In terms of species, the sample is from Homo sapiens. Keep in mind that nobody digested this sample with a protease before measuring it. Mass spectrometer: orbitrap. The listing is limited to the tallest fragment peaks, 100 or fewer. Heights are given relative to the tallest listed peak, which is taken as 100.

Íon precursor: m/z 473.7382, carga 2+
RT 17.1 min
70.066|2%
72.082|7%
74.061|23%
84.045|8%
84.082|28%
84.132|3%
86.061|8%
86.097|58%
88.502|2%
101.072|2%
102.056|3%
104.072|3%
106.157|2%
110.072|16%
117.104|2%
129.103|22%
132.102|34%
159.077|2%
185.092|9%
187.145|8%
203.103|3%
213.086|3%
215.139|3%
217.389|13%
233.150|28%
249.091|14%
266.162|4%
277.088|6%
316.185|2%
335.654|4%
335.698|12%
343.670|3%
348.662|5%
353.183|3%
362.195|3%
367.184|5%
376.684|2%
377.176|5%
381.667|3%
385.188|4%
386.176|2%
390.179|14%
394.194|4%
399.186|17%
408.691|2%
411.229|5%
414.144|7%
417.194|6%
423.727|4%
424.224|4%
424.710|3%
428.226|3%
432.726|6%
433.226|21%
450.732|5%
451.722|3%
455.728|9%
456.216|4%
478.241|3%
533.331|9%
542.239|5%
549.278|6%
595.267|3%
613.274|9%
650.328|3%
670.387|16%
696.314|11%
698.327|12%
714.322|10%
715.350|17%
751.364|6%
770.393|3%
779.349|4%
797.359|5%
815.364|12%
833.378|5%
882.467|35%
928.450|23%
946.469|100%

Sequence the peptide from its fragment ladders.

Precursor m/z 473.7382, charge 2+, neutral mass 945.462 Da.

Take water plus a proton (19.018) as the start and read the y series from the C-terminus:
y1 132.102: +113.084 = L/I
y2 233.150: +101.048 = T
y ion 533.331: +300.181 = an open gap
y ion 670.387: +137.056 = H
Beyond the last y ion, up to the whole peptide (MH+): 276.08 = maybe E + M(+15.99); order not shown

b series, reading in from the N-terminus, initial value a proton (1.007):
b2 277.088: +276.081 = maybe E + M(+15.99); order not shown
b3 414.144: +137.056 = H
b4 542.239: +128.095 = K
b5 613.274: +71.035 = A
b6 714.322: +101.048 = T
b7 815.364: +101.042 = T
MH+ minus water minus the last b ion: 113.09 = L/I

That gives [276.081]HKATTL; these steps do not settle the rest. L = Leu or Ile.

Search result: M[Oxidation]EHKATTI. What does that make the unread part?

M[Oxidation]E weighs 276.078, for the gap of 276.081.
Its calculated mass is 945.459 Da, and the precursor gives 945.462.

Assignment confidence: almost certain, 99%
Marked peaks:
imm T	74.06
imm E-H2O	84.05
imm K-NH3	84.08
imm L/I	86.10
imm E	102.06
imm H	110.07
y1	132.10
b2-CH4SO	213.09
y2-H2O	215.14
y2	233.15
a2	249.09
b2	277.09
y3-H2O	316.19
y6 2+	335.70
b6-H2O 2+	348.66
b7-H2O 2+	399.19
b3	414.14
b4-CH4SO	478.24
y5	533.33
b4	542.24
b5-CH4SO	549.28
b5-H2O	595.27
b5	613.27
b6-CH4SO	650.33
y6	670.39
b6-H2O	696.31
b6	714.32
b7-H2O	797.36
b7	815.36
precursor	946.47